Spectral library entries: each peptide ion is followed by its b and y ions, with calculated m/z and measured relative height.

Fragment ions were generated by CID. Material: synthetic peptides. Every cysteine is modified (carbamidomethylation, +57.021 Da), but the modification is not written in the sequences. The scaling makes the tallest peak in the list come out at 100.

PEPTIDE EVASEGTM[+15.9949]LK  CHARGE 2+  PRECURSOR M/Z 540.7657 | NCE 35
229.118; 8 b2,
260.197; 7 y2,
283.154; 1 y5²⁺,
300.155; 4 b3,
347.676; 1 y6²⁺,
387.187; 2 b4,
391.192; 12 y7²⁺,
407.232; 10 y3,
426.710; 31 y8²⁺,
476.244; 1 y9²⁺,
508.280; 9 y4,
516.230; 7 b5,
565.301; 100 y5,
573.251; 1 b6,
674.299; 1 b7,
694.344; 35 y6,
781.376; 37 y7,
821.335; 2 b8,
852.413; 37 y8,
934.419; 3 b9,
951.482; 1 y9

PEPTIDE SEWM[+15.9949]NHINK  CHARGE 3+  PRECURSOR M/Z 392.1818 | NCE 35
131.081; 1 y2²⁺,
147.113; 1 y1,
217.082; 12 b2,
256.153; 1 y4²⁺,
261.156; 1 y2,
313.174; 1 y5²⁺,
374.240; 6 y3,
386.692; 1 y6²⁺,
401.153; 1 b6²⁺,
403.161; 1 b3,
457.695; 1 b7²⁺,
479.732; 100 y7²⁺,
511.299; 1 y4,
514.716; 1 b8²⁺,
544.253; 3 y8²⁺,
550.197; 1 b4,
625.342; 1 y5,
664.240; 1 b5,
772.377; 1 y6,
801.298; 1 b6,
914.383; 1 b7

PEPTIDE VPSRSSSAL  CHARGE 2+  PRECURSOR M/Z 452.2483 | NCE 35
132.102; 2 y1,
197.128; 3 b2,
203.139; 3 y2,
264.150; 1 b5²⁺,
284.160; 1 b3,
290.171; 1 y3,
307.666; 1 b6²⁺,
351.182; 1 b7²⁺,
386.701; 17 b8²⁺,
402.714; 100 y8²⁺,
440.262; 2 b4,
464.235; 1 y5,
527.294; 1 b5,
614.326; 3 b6,
620.336; 1 y6,
701.358; 6 b7,
707.368; 14 y7,
772.395; 16 b8,
804.421; 12 y8

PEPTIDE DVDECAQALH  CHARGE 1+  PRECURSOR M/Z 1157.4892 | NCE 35
330.130; 1 b3,
340.198; 5 y3,
459.172; 4 b4,
468.257; 5 y4,
539.294; 9 y5,
619.203; 9 b5,
690.240; 10 b6,
699.324; 14 y6,
818.299; 18 b7,
828.367; 38 y7,
889.336; 100 b8,
943.394; 18 y8,
1002.420; 83 b9,
1042.462; 40 y9

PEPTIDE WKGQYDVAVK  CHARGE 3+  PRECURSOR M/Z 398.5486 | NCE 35
123.594; 1 y2²⁺,
147.113; 15 y1,
158.094; 12 b2²⁺,
159.113; 8 y3²⁺,
208.647; 10 y4²⁺,
246.181; 13 y2,
250.634; 2 b4²⁺,
266.160; 5 y5²⁺,
315.182; 10 b2,
317.218; 75 y3,
332.166; 14 b5²⁺,
347.692; 19 y6²⁺,
372.203; 12 b3,
389.680; 27 b6²⁺,
411.721; 1 y7²⁺,
416.287; 80 y4,
439.214; 12 b7²⁺,
440.232; 6 y8²⁺,
474.732; 3 b8²⁺,
500.262; 7 b4,
504.280; 100 y9²⁺,
524.267; 9 b9²⁺,
531.314; 69 y5,
663.325; 3 b5,
694.377; 17 y6,
778.352; 6 b6,
822.436; 1 y7,
877.420; 1 b7,
879.457; 2 y8,
948.457; 2 b8

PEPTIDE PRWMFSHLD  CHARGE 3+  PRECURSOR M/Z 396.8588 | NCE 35
127.584; 1 b2²⁺,
134.045; 3 y1,
192.598; 1 y3²⁺,
220.624; 4 b3²⁺,
236.114; 1 y4²⁺,
247.129; 13 y2,
254.161; 13 b2,
286.144; 7 b4²⁺,
309.648; 14 y5²⁺,
359.678; 9 b5²⁺,
375.168; 6 y6²⁺,
384.188; 8 y3,
403.194; 1 b6²⁺,
440.240; 8 b3,
468.208; 6 y7²⁺,
471.220; 100 y4,
471.724; 100 b7²⁺,
528.266; 17 b8²⁺,
546.258; 17 y8²⁺,
571.281; 22 b4,
618.288; 49 y5,
718.349; 3 b5,
749.329; 2 y6,
805.381; 6 b6,
935.408; 1 y7,
942.440; 1 b7

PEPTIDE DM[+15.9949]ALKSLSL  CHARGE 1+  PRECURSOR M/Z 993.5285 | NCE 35
332.218; 1 y3,
334.107; 50 b3,
419.250; 23 y4,
447.191; 49 b4,
547.345; 35 y5,
575.286; 11 b5,
660.429; 23 y6,
662.318; 37 b6,
731.466; 12 y7,
775.402; 100 b7,
862.434; 65 b8,
878.502; 53 y8